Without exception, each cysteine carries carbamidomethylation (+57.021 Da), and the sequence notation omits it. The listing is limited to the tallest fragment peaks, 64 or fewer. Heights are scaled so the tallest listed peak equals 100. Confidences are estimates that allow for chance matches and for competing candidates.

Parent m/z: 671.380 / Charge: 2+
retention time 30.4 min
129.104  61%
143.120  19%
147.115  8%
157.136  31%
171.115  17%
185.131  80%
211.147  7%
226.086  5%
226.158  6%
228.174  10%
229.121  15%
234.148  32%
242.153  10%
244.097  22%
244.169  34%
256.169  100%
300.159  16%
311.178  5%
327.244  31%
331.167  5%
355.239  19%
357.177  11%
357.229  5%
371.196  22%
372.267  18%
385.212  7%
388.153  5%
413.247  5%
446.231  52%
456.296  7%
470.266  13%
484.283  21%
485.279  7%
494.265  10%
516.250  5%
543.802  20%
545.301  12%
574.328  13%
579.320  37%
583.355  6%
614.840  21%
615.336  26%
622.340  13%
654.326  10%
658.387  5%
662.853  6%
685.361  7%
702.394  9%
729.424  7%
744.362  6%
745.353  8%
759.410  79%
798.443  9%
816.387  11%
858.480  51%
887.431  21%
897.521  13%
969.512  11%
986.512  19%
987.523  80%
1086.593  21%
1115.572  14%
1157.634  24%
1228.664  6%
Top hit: IAAVEVGQSDKPK
Confidence: very high
Mods: none
Elemental formula: C58H100N16O20
Theoretical neutral mass: 1340.7300 Da
Explained intensity: 75%
Cleavages seen: 11 of 12
Source protein: Peptidyl-prolyl cis-trans isomerase (RAK27_05850, A0AAW9JU83)
Taxon: Carnobacterium maltaromaticum
Neutral mass: 1340.745 Da
Order not fixed by the main ion series: S9-D10
Fragment annotation: y1-H2O at 129.104, internal-AV-CO at 143.120, y1 at 147.115, a2 at 157.136, internal-AV at 171.115, b2 at 185.131, y2-H2O at 226.158, a3 at 228.174, internal-VE at 229.121, internal-AAV at 242.153, y2 at 244.169, b3 at 256.169, internal-AVE at 300.159, a4 at 327.244, internal-SDK at 331.167, b4 at 355.239, internal-AAVE at 371.196, y3 at 372.267, internal-VEVG at 385.212, internal-GQSD at 388.153, y4-NH3 at 470.266, b5 at 484.283, y9++ at 494.265, y10++ at 543.802, y5 at 574.328, y11++ at 579.320, b6 at 583.355, y12++ at 614.840, y12++ 13C at 615.336, y6-NH3 at 685.361, y6 at 702.394, y7 at 759.410, y8 at 858.480, y9-H2O at 969.512, y9 at 987.523, y10 at 1086.593, y11 at 1157.634, y12 at 1228.664
Apparently also in the isolation window: VKEEQAIVPDSK [z=2] - y2 at 234.148, y4 at 446.231, y5 at 545.301, y6 at 658.387, y7 at 729.424, b7 at 798.443, b8 at 897.521, y10 at 1115.572

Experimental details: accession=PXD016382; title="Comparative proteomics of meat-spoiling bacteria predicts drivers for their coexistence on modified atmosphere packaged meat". Enzyme used for proteolysis: trypsin. Recorded with HCD fragmentation (instrument: Q Exactive HF-X).